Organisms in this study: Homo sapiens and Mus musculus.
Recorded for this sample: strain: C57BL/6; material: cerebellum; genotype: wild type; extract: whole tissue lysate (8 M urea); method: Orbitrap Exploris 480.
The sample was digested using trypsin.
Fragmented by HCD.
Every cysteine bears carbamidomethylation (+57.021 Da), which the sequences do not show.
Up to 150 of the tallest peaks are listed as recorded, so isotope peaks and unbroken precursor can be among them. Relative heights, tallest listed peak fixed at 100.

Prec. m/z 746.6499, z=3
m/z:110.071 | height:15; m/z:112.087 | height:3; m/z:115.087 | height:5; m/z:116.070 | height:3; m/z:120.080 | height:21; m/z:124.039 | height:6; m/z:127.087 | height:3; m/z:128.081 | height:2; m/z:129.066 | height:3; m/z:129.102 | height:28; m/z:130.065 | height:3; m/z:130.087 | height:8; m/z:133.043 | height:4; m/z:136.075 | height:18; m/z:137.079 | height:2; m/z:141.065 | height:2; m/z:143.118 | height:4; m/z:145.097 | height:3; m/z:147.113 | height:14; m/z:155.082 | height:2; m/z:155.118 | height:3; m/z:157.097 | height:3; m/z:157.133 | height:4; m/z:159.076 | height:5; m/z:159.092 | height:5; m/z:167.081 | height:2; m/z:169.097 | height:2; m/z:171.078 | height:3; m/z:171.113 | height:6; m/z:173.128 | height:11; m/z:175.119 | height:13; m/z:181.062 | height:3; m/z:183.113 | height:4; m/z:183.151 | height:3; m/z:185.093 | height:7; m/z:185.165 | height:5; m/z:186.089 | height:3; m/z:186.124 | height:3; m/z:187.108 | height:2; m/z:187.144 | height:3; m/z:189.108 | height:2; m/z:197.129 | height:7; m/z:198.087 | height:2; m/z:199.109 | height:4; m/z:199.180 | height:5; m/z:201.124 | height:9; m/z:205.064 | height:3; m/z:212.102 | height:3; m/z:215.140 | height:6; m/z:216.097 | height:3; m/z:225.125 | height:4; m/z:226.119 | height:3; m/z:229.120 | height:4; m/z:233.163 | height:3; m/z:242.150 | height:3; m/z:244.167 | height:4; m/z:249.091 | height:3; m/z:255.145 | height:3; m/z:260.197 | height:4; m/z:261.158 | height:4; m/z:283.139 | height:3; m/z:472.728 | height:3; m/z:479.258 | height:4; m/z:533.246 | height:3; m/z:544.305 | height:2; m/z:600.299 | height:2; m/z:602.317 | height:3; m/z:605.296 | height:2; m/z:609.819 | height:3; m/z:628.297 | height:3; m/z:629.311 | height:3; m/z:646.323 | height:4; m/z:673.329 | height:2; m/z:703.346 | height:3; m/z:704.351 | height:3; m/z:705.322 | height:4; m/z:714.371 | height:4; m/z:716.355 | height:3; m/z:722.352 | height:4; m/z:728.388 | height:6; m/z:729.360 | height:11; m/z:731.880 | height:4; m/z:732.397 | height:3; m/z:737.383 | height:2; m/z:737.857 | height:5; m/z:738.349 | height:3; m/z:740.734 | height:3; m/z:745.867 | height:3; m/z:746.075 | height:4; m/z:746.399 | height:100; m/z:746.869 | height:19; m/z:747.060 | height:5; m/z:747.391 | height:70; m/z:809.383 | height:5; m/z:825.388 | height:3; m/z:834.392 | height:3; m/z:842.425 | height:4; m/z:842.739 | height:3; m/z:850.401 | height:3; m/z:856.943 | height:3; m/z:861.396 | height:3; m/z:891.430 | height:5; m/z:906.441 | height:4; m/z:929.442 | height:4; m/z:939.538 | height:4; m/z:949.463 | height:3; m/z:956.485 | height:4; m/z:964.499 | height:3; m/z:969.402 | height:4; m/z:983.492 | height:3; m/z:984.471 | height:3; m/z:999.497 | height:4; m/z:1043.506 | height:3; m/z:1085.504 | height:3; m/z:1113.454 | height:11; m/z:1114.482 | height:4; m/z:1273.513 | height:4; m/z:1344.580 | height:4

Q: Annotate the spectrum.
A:
147.113  y1 +K
183.113  y3++ +AF
479.258  y4 +N
722.352  y6 +NE
809.383  y7 +S
969.402  y8 +C
1113.454  y10 +GS
1273.513  y11 +C
205.064  b2 +GM[Oxidation]
533.246  b5 +SQL
646.323  b6 +I
129.102  y1-H2O
130.087  y1-NH3
705.322  y6-NH3
141.065  b2-CH4SO
729.360  b7-H2O
120.080  immonium F
133.043  immonium C(cam)

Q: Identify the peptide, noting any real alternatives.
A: GM[Oxidation]SQLITM[Oxidation]ACGSCSNENAFK
Estimated probability: 99%

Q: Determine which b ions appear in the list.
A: b2, b5 and b6.

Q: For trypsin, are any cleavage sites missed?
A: Count: 0.

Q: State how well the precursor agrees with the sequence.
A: Against the calculated m/z of 746.6480, the error is +2.6 ppm.

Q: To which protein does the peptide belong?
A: 4-aminobutyrate aminotransferase, mitochondrial (Abat, P61922, Mus musculus), residues 154 to 173.